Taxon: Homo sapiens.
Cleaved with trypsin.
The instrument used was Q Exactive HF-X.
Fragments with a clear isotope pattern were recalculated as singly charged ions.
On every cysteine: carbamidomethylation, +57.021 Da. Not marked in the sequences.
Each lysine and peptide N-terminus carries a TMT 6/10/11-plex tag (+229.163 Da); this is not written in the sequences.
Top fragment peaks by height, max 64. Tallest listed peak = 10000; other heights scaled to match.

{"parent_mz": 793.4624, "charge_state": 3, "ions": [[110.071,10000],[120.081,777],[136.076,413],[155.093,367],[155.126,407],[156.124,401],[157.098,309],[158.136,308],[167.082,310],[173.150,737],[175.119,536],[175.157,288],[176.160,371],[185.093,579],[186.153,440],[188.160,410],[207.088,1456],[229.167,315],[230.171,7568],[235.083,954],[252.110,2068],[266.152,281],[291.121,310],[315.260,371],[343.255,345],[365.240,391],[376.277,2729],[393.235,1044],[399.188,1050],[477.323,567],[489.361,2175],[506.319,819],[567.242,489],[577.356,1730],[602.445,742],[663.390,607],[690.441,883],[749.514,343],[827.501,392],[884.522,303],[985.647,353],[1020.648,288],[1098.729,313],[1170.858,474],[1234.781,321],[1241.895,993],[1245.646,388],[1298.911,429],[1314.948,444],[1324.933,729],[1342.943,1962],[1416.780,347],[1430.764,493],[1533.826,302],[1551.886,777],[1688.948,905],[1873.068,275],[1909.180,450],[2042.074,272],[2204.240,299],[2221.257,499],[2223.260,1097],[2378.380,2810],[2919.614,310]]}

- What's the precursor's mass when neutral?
  A neutral mass of 2377.365 Da follows from (m/z − 1.00728) × 3.

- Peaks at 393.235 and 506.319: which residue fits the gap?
  Spacing 113.084 -> leucine or isoleucine (L/I), residue mass 113.084.

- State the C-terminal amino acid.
  It is lysine (K).

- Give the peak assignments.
  376.277 y1, 477.323 y2, 663.390 y4, 1020.648 y5, 1234.781 y7, 1551.886 y10, 1688.948 y11, 1873.068 y13, 393.235 b1, 506.319 b2, 577.356 b3, 690.441 b4, 827.501 b5, 884.522 b6, 1245.646 b9, 365.240 a1, 2378.380 p, 110.071 imm(H), 136.076 imm(Y), 230.171 intact tag

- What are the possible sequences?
  YLAIHGMETLKGETK (high)